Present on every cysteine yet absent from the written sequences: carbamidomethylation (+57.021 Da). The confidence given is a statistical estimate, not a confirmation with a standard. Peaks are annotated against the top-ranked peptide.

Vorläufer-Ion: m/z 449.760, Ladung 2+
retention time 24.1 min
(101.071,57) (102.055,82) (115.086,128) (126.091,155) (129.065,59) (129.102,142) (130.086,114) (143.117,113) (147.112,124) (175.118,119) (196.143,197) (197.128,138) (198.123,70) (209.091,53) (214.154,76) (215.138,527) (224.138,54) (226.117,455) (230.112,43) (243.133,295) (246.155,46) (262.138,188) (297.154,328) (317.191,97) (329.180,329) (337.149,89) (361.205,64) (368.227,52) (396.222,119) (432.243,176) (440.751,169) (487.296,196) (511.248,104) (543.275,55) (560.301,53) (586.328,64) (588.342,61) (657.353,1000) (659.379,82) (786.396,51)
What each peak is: 175.118 (y1 +R) | 487.296 (y4 +ALQ) | 226.117 (b2 +QP) | 209.091 (b2-NH3) | 101.071 (a1) | 198.123 (a2) | 440.751 (parent-H2O++)
Candidates, best first:
1) QPVSALQR [moderate, 65%]

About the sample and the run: The digesting enzyme was trypsin. Fragmentation by HCD; spectra measured on Q Exactive.